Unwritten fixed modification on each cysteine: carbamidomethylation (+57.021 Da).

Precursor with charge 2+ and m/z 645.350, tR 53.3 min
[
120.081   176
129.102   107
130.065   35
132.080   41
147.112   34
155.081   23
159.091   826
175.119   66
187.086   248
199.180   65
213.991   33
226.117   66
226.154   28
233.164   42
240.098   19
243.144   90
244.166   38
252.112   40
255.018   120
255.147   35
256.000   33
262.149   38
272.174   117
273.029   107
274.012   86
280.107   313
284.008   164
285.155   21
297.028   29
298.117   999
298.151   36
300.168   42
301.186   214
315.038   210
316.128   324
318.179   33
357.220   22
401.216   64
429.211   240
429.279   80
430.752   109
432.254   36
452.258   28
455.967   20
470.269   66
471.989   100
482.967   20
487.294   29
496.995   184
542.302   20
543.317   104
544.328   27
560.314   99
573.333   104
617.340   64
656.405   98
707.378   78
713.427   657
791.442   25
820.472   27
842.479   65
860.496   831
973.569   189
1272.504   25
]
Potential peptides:
#1 (+43.01)-SWLFGINKGPK, 99%
Monoisotopic mass: 1288.6928 Da
Cleavages seen: 9 of 10
Protein match: ATPase family AAA domain-containing protein 3A (ATAD3A, Q9NVI7)
Protein positions: 2-12
Species: Homo sapiens
Residues the ladder does not order: S1-W2
Peaks accounted for:
[
120.081   176 [imm(F)]
129.102   107 [y1-H2O]
130.065   35 [unknown]
132.080   41 [unknown]
147.112   34 [y1]
155.081   23 [internal GP]
159.091   826 [imm(W)]
175.119   66 [unknown]
187.086   248 [unknown]
199.180   65 [unknown]
213.991   33 [unknown]
226.117   66 [unknown]
226.154   28 [y2-H2O]
233.164   42 [unknown]
240.098   19 [unknown]
243.144   90 [internal NK]
244.166   38 [y2]
252.112   40 [unknown]
255.018   120 [unknown]
255.147   35 [unknown]
256.000   33 [unknown]
262.149   38 [unknown]
272.174   117 [internal WL-CO]
273.029   107 [unknown]
274.012   86 [unknown]
280.107   313 [unknown]
284.008   164 [unknown]
285.155   21 [internal GIN]
297.028   29 [unknown]
298.117   999 [unknown]
298.151   36 [unknown]
300.168   42 [internal WL]
301.186   214 [y3]
315.038   210 [unknown]
316.128   324 [unknown]
318.179   33 [internal LFG]
357.220   22 [y7^2]
401.216   64 [unknown]
429.211   240 [unknown]
429.279   80 [y4]
430.752   109 [y8^2]
432.254   36 [unknown]
452.258   28 [unknown]
455.967   20 [unknown]
470.269   66 [unknown]
471.989   100 [unknown]
482.967   20 [unknown]
487.294   29 [y9^2]
496.995   184 [unknown]
542.302   20 [unknown]
543.317   104 [y5]
544.328   27 [unknown]
560.314   99 [unknown]
573.333   104 [unknown]
617.340   64 [unknown]
656.405   98 [y6]
707.378   78 [unknown]
713.427   657 [y7]
791.442   25 [unknown]
820.472   27 [unknown]
842.479   65 [unknown]
860.496   831 [y8]
973.569   189 [y9]
1272.504   25 [unknown]
]

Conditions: Material from Homo sapiens was analysed. The proteins were cleaved with trypsin. Fragmentation mode: HCD.